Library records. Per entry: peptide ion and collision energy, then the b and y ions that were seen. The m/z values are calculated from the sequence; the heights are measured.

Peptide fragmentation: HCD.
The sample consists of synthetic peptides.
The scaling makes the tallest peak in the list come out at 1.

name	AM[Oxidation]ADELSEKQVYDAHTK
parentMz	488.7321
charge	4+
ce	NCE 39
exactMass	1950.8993
#mz | norm. int. | ion
147.11 | 0.32 | y1
193.11 | 0.19 | y3++
219.08 | 0.88 | b2
228.63 | 0.30 | y4++
248.16 | 0.78 | y2
286.15 | 0.03 | y5++
290.12 | 0.16 | b3
367.68 | 0.05 | y6++
385.22 | 0.70 | y3
405.14 | 0.20 | b4
456.26 | 0.87 | y4
534.19 | 0.16 | b5
545.29 | 0.12 | y9++
560.25 | 0.05 | b10++
571.28 | 1.00 | y5
647.27 | 0.03 | b6
653.33 | 0.14 | y11++
734.35 | 0.90 | y6
833.42 | 0.47 | y7
961.47 | 0.27 | y8
1089.57 | 0.09 | y9
1119.50 | 0.03 | b10

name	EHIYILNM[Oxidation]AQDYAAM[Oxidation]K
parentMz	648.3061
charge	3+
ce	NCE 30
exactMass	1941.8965
#mz | norm. int. | ion
147.11 | 0.29 | y1
267.11 | 0.59 | b2
294.15 | 0.35 | y2
365.19 | 0.39 | y3
380.19 | 0.65 | b3
385.22 | 0.05 | b6++
421.69 | 0.03 | y7++
436.22 | 0.47 | y4
442.24 | 0.26 | b7++
457.21 | 0.04 | y8++
515.75 | 0.73 | b8++
530.73 | 0.12 | y9++
543.26 | 0.58 | b4
551.27 | 0.09 | b9++
587.75 | 0.03 | y10++
599.29 | 0.50 | y5
615.30 | 0.15 | b10++
644.29 | 0.04 | y11++
656.34 | 1.00 | b5
714.31 | 1.00 | y6
769.42 | 0.62 | b6
842.37 | 0.78 | y7
883.47 | 0.77 | b7
913.41 | 0.67 | y8
1030.50 | 0.16 | b8
1060.44 | 0.06 | y9
1101.54 | 0.10 | b9
1174.49 | 0.03 | y10

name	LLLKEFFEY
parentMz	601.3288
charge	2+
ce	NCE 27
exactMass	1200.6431
#mz | norm. int. | ion
182.08 | 0.96 | y1
227.18 | 0.50 | b2
311.12 | 0.10 | y2
340.26 | 0.06 | b3
446.27 | 0.03 | b7++
458.19 | 0.04 | y3
468.35 | 0.02 | b4
510.79 | 0.07 | b8++
544.79 | 0.02 | y8++
597.40 | 0.07 | b5
734.30 | 0.03 | y5
744.47 | 0.26 | b6
862.40 | 0.22 | y6
891.53 | 0.52 | b7
975.48 | 1.00 | y7
1020.58 | 0.72 | b8
1088.57 | 0.13 | y8

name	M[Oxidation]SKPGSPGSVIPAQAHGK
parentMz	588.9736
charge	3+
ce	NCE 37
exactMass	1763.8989
#mz | norm. int. | ion
147.11 | 0.01 | y1
204.13 | 0.04 | y2
235.07 | 0.03 | b2
341.19 | 0.26 | y3
351.17 | 0.03 | b7++
354.69 | 0.24 | y7++
363.17 | 0.03 | b3
379.68 | 0.02 | b8++
411.24 | 0.01 | y8++
412.23 | 0.10 | y4
423.19 | 0.09 | b9++
460.22 | 0.02 | b4
472.73 | 0.01 | b10++
517.24 | 0.01 | b5
540.29 | 0.10 | y5
604.28 | 0.08 | b6
611.33 | 0.16 | y6
708.38 | 1.00 | y7
758.35 | 0.05 | b8
781.39 | 0.03 | b16++
821.46 | 0.10 | y8
845.38 | 0.16 | b9
944.45 | 0.17 | b10
1057.53 | 0.01 | b11

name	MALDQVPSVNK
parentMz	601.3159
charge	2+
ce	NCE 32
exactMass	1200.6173
#mz | norm. int. | ion
147.11 | 0.04 | y1
203.08 | 0.50 | b2
261.16 | 0.17 | y2
272.66 | 0.02 | y5++
316.17 | 0.10 | b3
360.22 | 0.05 | y3
386.22 | 0.01 | y7++
431.20 | 0.07 | b4
443.74 | 0.01 | y8++
447.26 | 0.05 | y4
500.28 | 0.01 | y9++
535.80 | 0.01 | y10++
544.31 | 1.00 | y5
559.25 | 0.03 | b5
643.38 | 0.18 | y6
658.32 | 0.04 | b6
771.44 | 0.10 | y7
842.41 | 0.01 | b8
886.46 | 0.29 | y8
999.55 | 0.18 | y9
1070.58 | 0.07 | y10

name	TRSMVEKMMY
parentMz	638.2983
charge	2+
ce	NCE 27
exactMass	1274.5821
#mz | norm. int. | ion
182.08 | 0.14 | y1
258.16 | 0.04 | b2
313.12 | 0.37 | y2
416.72 | 0.07 | b7++
444.16 | 0.07 | y3
476.23 | 0.05 | b4
482.24 | 1.00 | b8++
547.76 | 0.76 | b9++
572.26 | 0.09 | y4
575.30 | 0.27 | b5
701.30 | 0.05 | y5
704.34 | 0.55 | b6
832.43 | 0.72 | b7
963.48 | 0.53 | b8
1018.44 | 0.02 | y8
1094.52 | 0.03 | b9

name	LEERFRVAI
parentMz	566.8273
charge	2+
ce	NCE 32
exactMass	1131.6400
#mz | norm. int. | ion
132.10 | 0.06 | y1
203.14 | 0.04 | y2
243.13 | 0.06 | b2
302.21 | 0.01 | y3
381.24 | 0.09 | y6++
416.23 | 0.09 | b6++
445.76 | 0.54 | y7++
458.31 | 0.01 | y4
465.76 | 0.02 | b7++
501.28 | 0.05 | b8++
510.29 | 1.00 | y8++
528.28 | 0.02 | b4
605.38 | 0.06 | y5
675.35 | 0.01 | b5
1019.56 | 0.01 | y8

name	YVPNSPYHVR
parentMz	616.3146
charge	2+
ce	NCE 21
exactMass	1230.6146
#mz | norm. int. | ion
175.12 | 0.01 | y1
263.14 | 0.06 | b2
274.19 | 0.01 | y2
360.19 | 0.01 | b3
379.70 | 0.01 | y6++
411.25 | 0.01 | y3
436.72 | 0.01 | y7++
474.23 | 0.01 | b4
485.25 | 1.00 | y8++
534.78 | 0.01 | y9++
561.27 | 0.01 | b5
574.31 | 0.01 | y4
671.36 | 0.02 | y5
758.39 | 0.01 | y6
872.44 | 0.01 | y7
958.44 | 0.01 | b8
969.49 | 0.11 | y8
1057.51 | 0.01 | b9

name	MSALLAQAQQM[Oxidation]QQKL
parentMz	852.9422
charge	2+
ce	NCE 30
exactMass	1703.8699
#mz | norm. int. | ion
219.08 | 0.13 | b2
260.20 | 0.39 | y2
290.12 | 1.00 | b3
388.26 | 0.08 | y3
403.20 | 0.67 | b4
516.29 | 0.22 | b5
559.78 | 0.03 | y9++
587.32 | 0.16 | b6
595.30 | 0.04 | y10++
651.85 | 0.03 | y11++
663.35 | 0.28 | y5
715.38 | 0.08 | b7
786.42 | 0.09 | b8
787.39 | 0.03 | b14++
791.41 | 0.24 | y6
914.48 | 0.05 | b9
919.47 | 0.31 | y7
990.50 | 0.58 | y8
1042.54 | 0.04 | b10
1118.56 | 0.42 | y9
1189.60 | 0.98 | y10
1302.68 | 0.38 | y11
1415.77 | 0.02 | y12

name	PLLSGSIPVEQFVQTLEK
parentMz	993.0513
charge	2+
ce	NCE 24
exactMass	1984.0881
#mz | norm. int. | ion
147.11 | 0.01 | y1
211.14 | 0.06 | b2
276.16 | 0.02 | y2
324.23 | 0.05 | b3
389.24 | 0.01 | y3
411.26 | 0.03 | b4
468.28 | 0.01 | b5
490.29 | 0.02 | y4
555.31 | 0.07 | b6
618.35 | 0.02 | y5
659.36 | 0.02 | y11++
668.40 | 0.13 | b7
717.41 | 0.01 | y6
831.44 | 0.01 | y15++
864.48 | 0.02 | y7
887.98 | 0.01 | y16++
992.54 | 0.02 | y8
993.56 | 1.00 | b10
1121.58 | 0.02 | y9
1317.70 | 0.37 | y11
1367.76 | 0.01 | b13
1430.79 | 0.02 | y12
1517.82 | 0.02 | y13
1574.84 | 0.02 | y14
1661.87 | 0.03 | y15